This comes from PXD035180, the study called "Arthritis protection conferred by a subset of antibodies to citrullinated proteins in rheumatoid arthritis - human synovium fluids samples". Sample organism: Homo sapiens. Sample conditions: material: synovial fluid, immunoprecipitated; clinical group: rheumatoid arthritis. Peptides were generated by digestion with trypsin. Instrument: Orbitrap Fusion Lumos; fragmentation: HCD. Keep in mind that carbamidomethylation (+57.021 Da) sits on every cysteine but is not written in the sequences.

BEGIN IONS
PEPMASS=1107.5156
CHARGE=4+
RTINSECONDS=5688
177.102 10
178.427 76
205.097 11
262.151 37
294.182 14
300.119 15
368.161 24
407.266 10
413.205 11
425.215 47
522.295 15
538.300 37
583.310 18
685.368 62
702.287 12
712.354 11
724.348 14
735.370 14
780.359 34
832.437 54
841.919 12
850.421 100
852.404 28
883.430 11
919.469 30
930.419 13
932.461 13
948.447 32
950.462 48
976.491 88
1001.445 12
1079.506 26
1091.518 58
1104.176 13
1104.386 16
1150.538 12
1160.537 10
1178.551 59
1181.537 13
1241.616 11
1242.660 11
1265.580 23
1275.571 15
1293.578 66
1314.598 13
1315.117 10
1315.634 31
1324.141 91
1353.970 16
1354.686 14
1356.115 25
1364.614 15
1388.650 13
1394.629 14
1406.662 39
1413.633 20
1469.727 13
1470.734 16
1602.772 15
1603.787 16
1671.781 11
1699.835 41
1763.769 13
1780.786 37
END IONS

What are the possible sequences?
GFYPSDIAVEWESNGQPENNYKTTPPVLDSDGSFFLYSR (confidence 0.99)

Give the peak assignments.
a2 at 177.102 | b2 at 205.097 | y2 at 262.151 | int. PPV at 294.182 | int. PSD at 300.119 | b3 at 368.161 | int. PPVL at 407.266 | int. PSDI at 413.205 | y3 at 425.215 | int. PPVLD at 522.295 | y4 at 538.300 | int. PSDIAV at 583.310 | y5 at 685.368 | b7 at 780.359 | y6 at 832.437 | y15(2+) at 850.421 | y7 at 919.469 | b9-18 at 932.461 | b9 at 950.462 | y8 at 976.491 | b10 at 1079.506 | y9 at 1091.518 | y10-18 at 1160.537 | y10 at 1178.551 | b11 at 1265.580 | y11-18 at 1275.571 | y11 at 1293.578 | y23-17(2+) at 1315.634 | y23(2+) at 1324.141 | y36(3+) at 1353.970 | b24(2+) at 1364.614 | y12-18 at 1388.650 | b12 at 1394.629 | y12 at 1406.662 | y14 at 1602.772 | y14 isotope at 1603.787 | y15 at 1699.835 | b16-17 at 1763.769 | b16 at 1780.786

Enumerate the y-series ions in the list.
y2, y3, y4, y5, y6, y7, y8, y9, y10, y11, y12, y14, y15, y23 and y36.

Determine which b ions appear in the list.
b2, b3, b7, b9, b10, b11, b12, b16 and b24.

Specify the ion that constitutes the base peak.
At m/z 850.421 the ion is y15(2+), which denotes the last 15 residues (PPVLDSDGSFFLYSR), charge 2+.